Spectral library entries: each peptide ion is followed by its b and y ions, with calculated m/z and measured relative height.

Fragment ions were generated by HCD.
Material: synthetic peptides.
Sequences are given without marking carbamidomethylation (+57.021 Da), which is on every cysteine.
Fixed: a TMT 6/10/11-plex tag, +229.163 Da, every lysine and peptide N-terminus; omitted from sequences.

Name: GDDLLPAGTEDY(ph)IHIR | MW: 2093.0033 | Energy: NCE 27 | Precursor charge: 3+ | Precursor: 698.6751
No. | m/e | norm. int. | annotation
:--- | :--- | :--- | :---
1 | 175.1190 | 5 | y1
2 | 288.2030 | 4 | y2
3 | 391.1915 | 2 | y5++
4 | 425.2619 | 5 | y3
5 | 448.7049 | 2 | y6++
6 | 513.2263 | 3 | y7++
7 | 517.2455 | 9 | b3
8 | 538.3460 | 4 | y4
9 | 563.7501 | 7 | y8++
10 | 592.2608 | 13 | y9++
11 | 627.7794 | 2 | y10++
12 | 630.3297 | 41 | b4
13 | 676.3057 | 100 | y11++
14 | 732.8478 | 2 | y12++
15 | 743.4137 | 87 | b5
16 | 781.3757 | 3 | y5
17 | 896.4026 | 8 | y6
18 | 903.9111 | 2 | b14++
19 | 904.4167 | 1 | y15++
20 | 911.5035 | 5 | b7
21 | 968.5250 | 2 | b8
22 | 1025.4452 | 4 | y7
23 | 1069.5728 | 1 | b9
24 | 1126.4929 | 4 | y8
25 | 1183.5143 | 7 | y9
26 | 1254.5514 | 4 | y10
27 | 1351.6042 | 8 | y11

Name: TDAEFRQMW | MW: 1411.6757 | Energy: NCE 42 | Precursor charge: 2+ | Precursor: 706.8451
No. | m/e | norm. int. | annotation
:--- | :--- | :--- | :---
1 | 205.0972 | 19 | y1
2 | 331.2179 | 12 | b1
3 | 336.1376 | 5 | y2
4 | 446.2448 | 62 | b2
5 | 464.1962 | 2 | y3
6 | 475.2507 | 15 | b6++
7 | 517.2819 | 35 | b3
8 | 539.2800 | 4 | b7++
9 | 604.8002 | 3 | b8++
10 | 620.2973 | 6 | y4
11 | 646.3245 | 100 | b4
12 | 767.3657 | 36 | y5
13 | 793.3929 | 26 | b5
14 | 896.4083 | 7 | y6
15 | 949.4941 | 7 | b6
16 | 967.4454 | 47 | y7
17 | 1082.4724 | 8 | y8

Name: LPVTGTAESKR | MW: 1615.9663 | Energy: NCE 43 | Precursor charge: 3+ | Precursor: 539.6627
No. | m/e | norm. int. | annotation
:--- | :--- | :--- | :---
1 | 175.1190 | 36 | y1
2 | 266.6920 | 3 | y2++
3 | 310.2081 | 22 | y3++
4 | 343.2543 | 100 | b1
5 | 374.7294 | 2 | y4++
6 | 410.2479 | 4 | y5++
7 | 440.3070 | 7 | b2
8 | 460.7718 | 3 | y6++
9 | 489.2825 | 5 | y7++
10 | 532.3768 | 1 | y2
11 | 539.3754 | 18 | b3
12 | 539.8063 | 17 | y8++
13 | 589.3406 | 9 | y9++
14 | 619.4089 | 6 | y3
15 | 637.8669 | 83 | y10++
16 | 640.4232 | 6 | b4
17 | 697.4446 | 7 | b5
18 | 748.4515 | 2 | y4
19 | 798.4922 | 4 | b6
20 | 819.4886 | 4 | y5
21 | 869.5294 | 2 | b7
22 | 920.5363 | 3 | y6
23 | 977.5577 | 8 | y7
24 | 998.5720 | 2 | b8
25 | 1078.6053 | 13 | y8
26 | 1177.6738 | 4 | y9
27 | 1274.7266 | 3 | y10

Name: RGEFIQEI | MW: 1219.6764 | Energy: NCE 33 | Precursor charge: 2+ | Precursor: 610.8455
No. | m/e | norm. int. | annotation
:--- | :--- | :--- | :---
1 | 132.1019 | 29 | y1
2 | 261.1445 | 5 | y2
3 | 360.2055 | 20 | b4++
4 | 386.2713 | 4 | b1
5 | 389.2031 | 6 | y3
6 | 416.7476 | 24 | b5++
7 | 480.7769 | 90 | b6++
8 | 545.2982 | 100 | b7++
9 | 572.3354 | 9 | b3
10 | 719.4038 | 12 | b4
11 | 832.4879 | 23 | b5
12 | 960.5464 | 16 | b6
13 | 1089.5890 | 5 | b7

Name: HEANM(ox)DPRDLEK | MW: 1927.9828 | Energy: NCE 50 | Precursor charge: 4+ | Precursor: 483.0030
No. | m/e | norm. int. | annotation
:--- | :--- | :--- | :---
1 | 184.1182 | 24 | b1++
2 | 248.6395 | 23 | b2++
3 | 284.1581 | 13 | b3++
4 | 341.1795 | 6 | b4++
5 | 367.2291 | 100 | b1
6 | 376.2757 | 31 | y1
7 | 445.2689 | 3 | y5++
8 | 493.7953 | 43 | y6++
9 | 496.2717 | 36 | b2
10 | 505.3183 | 17 | y2
11 | 567.3088 | 14 | b3
12 | 618.4024 | 12 | y3
13 | 681.3517 | 8 | b4
14 | 733.4293 | 16 | y4

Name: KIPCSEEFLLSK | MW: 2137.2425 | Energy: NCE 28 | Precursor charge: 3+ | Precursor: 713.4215
No. | m/e | norm. int. | annotation
:--- | :--- | :--- | :---
1 | 288.6996 | 2 | y3++
2 | 294.2177 | 9 | b1++
3 | 350.7597 | 36 | b2++
4 | 376.2757 | 22 | y1
5 | 399.2861 | 2 | b3++
6 | 463.3078 | 72 | y2
7 | 479.3014 | 11 | b4++
8 | 522.8174 | 8 | b5++
9 | 576.3918 | 64 | y3
10 | 587.3387 | 30 | b6++
11 | 587.4281 | 7 | b1
12 | 651.8600 | 79 | b7++
13 | 689.4759 | 33 | y4
14 | 700.5121 | 14 | b2
15 | 719.8761 | 8 | y10++
16 | 725.3942 | 100 | b8++
17 | 776.4182 | 2 | y11++
18 | 781.9363 | 75 | b9++
19 | 836.5443 | 16 | y5
20 | 838.4783 | 28 | b10++
21 | 881.9943 | 8 | b11++
22 | 965.5869 | 7 | y6
23 | 1181.6615 | 2 | y8
24 | 1302.7128 | 1 | b7
25 | 1438.7449 | 5 | y10